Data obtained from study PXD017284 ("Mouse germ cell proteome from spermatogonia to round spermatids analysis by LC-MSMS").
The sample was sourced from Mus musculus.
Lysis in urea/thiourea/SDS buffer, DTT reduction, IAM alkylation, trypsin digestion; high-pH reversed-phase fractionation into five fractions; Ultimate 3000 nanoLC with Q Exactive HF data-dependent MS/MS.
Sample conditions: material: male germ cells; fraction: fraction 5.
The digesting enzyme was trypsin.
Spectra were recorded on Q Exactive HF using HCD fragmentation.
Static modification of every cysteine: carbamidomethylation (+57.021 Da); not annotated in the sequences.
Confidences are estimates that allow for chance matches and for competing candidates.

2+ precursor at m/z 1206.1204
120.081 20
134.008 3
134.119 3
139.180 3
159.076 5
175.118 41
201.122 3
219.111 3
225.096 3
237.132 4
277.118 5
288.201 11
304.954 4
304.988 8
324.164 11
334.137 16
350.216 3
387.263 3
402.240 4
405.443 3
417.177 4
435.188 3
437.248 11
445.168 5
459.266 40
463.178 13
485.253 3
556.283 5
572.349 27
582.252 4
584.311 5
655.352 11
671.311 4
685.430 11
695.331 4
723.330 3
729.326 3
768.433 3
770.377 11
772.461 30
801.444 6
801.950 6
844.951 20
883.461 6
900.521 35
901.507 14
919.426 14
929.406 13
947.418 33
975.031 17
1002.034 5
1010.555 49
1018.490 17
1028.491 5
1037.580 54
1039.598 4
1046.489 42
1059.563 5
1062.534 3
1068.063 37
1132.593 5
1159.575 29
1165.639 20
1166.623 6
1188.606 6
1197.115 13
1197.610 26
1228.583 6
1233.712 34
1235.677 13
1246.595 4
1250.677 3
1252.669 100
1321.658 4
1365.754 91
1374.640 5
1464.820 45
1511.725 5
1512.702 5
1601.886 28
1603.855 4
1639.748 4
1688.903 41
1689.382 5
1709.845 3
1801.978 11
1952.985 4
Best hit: FEN[Deamidated]AFLSHVISQHQSLLGNIR [99%]
Mods: deamidation on N3; Chemical formula: C108H167N31O32; Theoretical neutral mass: 2410.2393 Da; Precursor error: -5.4 ppm; Cleavages seen: 20 of 20; Protein's organism: Mus musculus; Residues whose order the peaks leave open: none
Fragment matches: imm F = 120.081, y1 = 175.118, LS internal = 201.122, AF internal = 219.111, SH internal = 225.096, HV internal = 237.132, b2 = 277.118, y2 = 288.201, SHV internal = 324.164, N[Deamidated]AF internal = 334.137, HVI internal = 350.216, y3 = 402.240, a4 = 435.188, LSHV internal = 437.248, b4-H2O = 445.168, y4 = 459.266, b4 = 463.178, y5 = 572.349, y6 = 685.430, b6 = 723.330, y7 = 772.461, y14²⁺ = 801.444, y14²⁺+i = 801.950, y15²⁺ = 844.951, y8 = 900.521, y16²⁺ = 901.507, a8 = 919.426, b8-H2O = 929.406, b8 = 947.418, y17²⁺ = 975.031, y18-NH3²⁺ = 1002.034, y18²⁺ = 1010.555, a9 = 1018.490, b9-H2O = 1028.491, y9 = 1037.580, b9 = 1046.489, y19-NH3²⁺ = 1059.563, b19²⁺ = 1062.534, y19²⁺ = 1068.063, y20²⁺ = 1132.593, b10 = 1159.575, y10 = 1165.639, precursor-H2O²⁺ = 1197.115, precursor-NH3²⁺ = 1197.610, b11-H2O = 1228.583, b11 = 1246.595, y11 = 1252.669, y12 = 1365.754, b12 = 1374.640, y13 = 1464.820, b13 = 1511.725, y14 = 1601.886, y15 = 1688.903, y16 = 1801.978, b17 = 1952.985